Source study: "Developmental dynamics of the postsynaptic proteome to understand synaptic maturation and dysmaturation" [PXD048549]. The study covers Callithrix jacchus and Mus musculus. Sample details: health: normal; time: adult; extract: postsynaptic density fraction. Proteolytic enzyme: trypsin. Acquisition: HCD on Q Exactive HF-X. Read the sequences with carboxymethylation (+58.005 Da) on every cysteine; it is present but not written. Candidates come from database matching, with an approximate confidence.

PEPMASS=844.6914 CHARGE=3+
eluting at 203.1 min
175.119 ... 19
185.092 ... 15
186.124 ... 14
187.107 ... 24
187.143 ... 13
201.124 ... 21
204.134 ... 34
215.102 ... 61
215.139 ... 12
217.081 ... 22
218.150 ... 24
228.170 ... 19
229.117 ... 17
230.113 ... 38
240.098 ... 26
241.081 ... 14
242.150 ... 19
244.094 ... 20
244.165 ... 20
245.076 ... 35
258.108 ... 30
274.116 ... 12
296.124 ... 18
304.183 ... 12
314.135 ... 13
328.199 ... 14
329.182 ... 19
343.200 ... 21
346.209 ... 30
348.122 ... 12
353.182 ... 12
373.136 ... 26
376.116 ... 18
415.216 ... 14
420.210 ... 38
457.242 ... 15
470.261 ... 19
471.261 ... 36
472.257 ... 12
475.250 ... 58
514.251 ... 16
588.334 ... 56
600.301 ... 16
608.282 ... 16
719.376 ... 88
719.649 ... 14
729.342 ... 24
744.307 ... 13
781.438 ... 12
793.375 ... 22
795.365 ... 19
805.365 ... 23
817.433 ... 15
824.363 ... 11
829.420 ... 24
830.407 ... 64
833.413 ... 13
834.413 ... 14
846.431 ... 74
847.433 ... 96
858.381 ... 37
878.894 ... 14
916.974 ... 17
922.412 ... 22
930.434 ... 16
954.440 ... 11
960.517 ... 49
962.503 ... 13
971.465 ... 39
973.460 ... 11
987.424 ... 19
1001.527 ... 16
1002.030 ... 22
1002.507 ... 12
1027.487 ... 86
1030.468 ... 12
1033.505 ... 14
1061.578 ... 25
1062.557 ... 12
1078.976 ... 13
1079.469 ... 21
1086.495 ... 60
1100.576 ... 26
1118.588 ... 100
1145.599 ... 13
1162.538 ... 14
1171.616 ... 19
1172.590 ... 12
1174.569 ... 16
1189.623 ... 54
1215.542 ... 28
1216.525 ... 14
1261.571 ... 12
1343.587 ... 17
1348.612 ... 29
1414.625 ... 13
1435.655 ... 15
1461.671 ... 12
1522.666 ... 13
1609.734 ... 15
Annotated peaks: 204.134 [y2 +GK]; 420.210 [y4 +SE]; 793.375 [y7 +CLV]; 930.434 [y8 +H]; 1027.487 [y9 +P]; 514.251 [y9^2]; 1174.569 [y10 +F]; 1261.571 [y11 +S]; 1348.612 [y12 +S]; 1435.655 [y13 +S]; 1522.666 [y14 +S]; 1609.734 [y15 +S]; 805.365 [y15^2]; 878.894 [y16^2 +F]; 922.412 [y17^2 +S]; 1030.468 [y19^2 +SE]; 1078.976 [y20^2 +P]; 719.649 [y20^3]; 215.102 [b2 +VD]; 376.116 [b3 +C]; 186.124 [y2-18]; 187.107 [a2]; 348.122 [a3]; 296.124 [internal PSE-18]; 314.135 [internal PSE]; 608.282 [internal PHCLV]; 1079.469 [y20^2 iso1]
Interpretation: VDCPSESFSSSSSFPHCLVSEGK
Assignment confidence: confident, 99%
Molecular formula: C106H158N26O42S2
Error: +2.2 ppm
Source protein: Ankyrin-2 isoform 1 (ANK2, U3FYB0)
Position in protein: 2848-2870
Organism: Callithrix jacchus
Observed mass: 2531.052 Da